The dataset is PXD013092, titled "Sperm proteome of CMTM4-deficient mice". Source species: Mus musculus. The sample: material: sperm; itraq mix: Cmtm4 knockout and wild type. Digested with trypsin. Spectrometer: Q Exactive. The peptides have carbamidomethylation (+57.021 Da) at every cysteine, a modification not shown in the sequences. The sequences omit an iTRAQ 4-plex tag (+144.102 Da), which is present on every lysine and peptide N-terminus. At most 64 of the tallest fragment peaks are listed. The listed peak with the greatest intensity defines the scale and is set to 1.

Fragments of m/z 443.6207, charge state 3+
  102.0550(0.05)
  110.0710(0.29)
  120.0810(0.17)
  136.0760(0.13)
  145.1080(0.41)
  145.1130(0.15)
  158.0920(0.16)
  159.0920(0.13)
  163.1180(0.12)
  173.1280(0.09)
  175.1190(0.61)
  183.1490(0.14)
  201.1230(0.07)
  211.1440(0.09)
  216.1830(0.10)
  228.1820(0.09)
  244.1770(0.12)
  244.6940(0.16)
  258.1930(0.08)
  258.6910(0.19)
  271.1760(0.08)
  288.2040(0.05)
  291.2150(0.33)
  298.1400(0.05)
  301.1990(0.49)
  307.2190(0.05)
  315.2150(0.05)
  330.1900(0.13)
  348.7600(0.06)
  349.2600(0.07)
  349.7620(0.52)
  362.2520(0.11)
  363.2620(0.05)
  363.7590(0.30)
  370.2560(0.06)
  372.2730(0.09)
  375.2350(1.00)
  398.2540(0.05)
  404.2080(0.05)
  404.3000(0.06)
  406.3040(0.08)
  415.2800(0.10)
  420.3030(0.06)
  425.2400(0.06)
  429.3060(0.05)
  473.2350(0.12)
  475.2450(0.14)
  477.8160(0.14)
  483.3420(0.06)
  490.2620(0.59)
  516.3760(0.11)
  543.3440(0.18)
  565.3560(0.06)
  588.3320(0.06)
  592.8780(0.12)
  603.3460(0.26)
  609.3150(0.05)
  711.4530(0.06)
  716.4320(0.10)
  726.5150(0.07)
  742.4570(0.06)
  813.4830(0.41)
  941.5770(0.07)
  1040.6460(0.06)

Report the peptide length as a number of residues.
9 residues in total.

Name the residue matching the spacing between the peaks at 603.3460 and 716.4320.
Difference 113.0860, in line with leucine or isoleucine (L/I) (residue mass 113.0841).

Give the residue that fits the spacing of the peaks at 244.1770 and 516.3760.
The difference is 272.1990, which corresponds to lysine (K) with an iTRAQ 4-plex tag, residue mass 272.1970.

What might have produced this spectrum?
VKPLLN(deam)SIR (confidence 99%)

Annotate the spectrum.
145.11: tag ion, 158.09: y1-17, 173.13: internal SI-28, 175.12: y1, 183.15: internal PL-28, 201.12: internal SI, 211.14: internal PL, 216.18: a1, 244.18: b1, 258.69: b2(2+), 271.18: y2-17, 288.20: y2, 307.22: b3(2+), 363.76: b4(2+), 370.26: internal KP, 375.24: y3, 420.30: b5(2+), 473.24: y4-17, 477.82: b6(2+), 483.34: internal KPL, 490.26: y4, 516.38: b2, 543.34: y8(2+), 603.35: y5, 716.43: y6, 726.52: b4, 813.48: y7

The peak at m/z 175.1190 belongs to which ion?
m/z 175.1190 is labelled y1, which refers to the last residue (R), charge 1+.